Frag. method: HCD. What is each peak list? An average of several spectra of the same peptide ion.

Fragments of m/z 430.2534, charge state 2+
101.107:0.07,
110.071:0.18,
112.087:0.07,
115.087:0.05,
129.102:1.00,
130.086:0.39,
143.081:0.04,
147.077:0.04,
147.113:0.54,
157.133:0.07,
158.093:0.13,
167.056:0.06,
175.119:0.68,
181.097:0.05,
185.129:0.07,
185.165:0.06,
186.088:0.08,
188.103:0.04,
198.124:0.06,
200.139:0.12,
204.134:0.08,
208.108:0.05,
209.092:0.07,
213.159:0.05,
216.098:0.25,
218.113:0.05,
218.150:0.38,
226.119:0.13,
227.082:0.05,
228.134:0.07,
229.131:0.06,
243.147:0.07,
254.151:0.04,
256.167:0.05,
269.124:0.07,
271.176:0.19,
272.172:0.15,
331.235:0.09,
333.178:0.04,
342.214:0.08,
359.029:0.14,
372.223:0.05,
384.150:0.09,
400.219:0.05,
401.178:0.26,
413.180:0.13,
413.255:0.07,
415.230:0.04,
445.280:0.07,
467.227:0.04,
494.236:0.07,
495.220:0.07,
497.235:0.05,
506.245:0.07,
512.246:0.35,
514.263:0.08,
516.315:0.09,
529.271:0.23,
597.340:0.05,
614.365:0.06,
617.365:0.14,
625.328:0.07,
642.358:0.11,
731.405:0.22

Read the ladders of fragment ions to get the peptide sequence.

In neutral form, the 2+ precursor at m/z 430.2534 has a mass of 858.492 Da.

From the C-terminus, the y series, with water plus one proton (19.018) as its origin:
y1 147.113: +128.095 = K
y2 218.150: +71.037 = A
y3 331.235: +113.085 = L/I
y4 445.280: +114.045 = N
y5 516.315: +71.035 = A
y6 617.365: +101.050 = T
y7 731.405: +114.040 = N
Spacing between the final y ion and MH+: 128.09 = K

In the b series, reading runs from the N-terminus and begins at a proton (1.007):
b2 243.147: +242.140 = perhaps E + L/I, or K + N (order unknown)
b4 415.230: +172.083 = perhaps A + T (order unknown)
b5 529.271: +114.041 = N
b6 642.358: +113.087 = L/I
Gap between the last b ion and the whole peptide (MH+, less water): 199.13 = perhaps A + K (order unknown)

Peptide: KNTANIAK | calculated mass: 858.492 Da. The masses do not tell L from I, so that choice is not read from the ladders.

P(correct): 99%
Labelled peaks:
129.102,y1-H2O
147.113,y1
130.086,y1-NH3
218.150,y2
512.246,b5-NH3
401.178,internal-NTAN
529.271,b5
731.405,y7
617.365,y6
226.119,b2-NH3
200.139,y2-H2O
642.358,b6
331.235,y3
516.315,y5
625.328,b6-NH3
243.147,b2
101.107,a1
445.280,y4
614.365,a6
400.219,internal-TANI
415.230,b4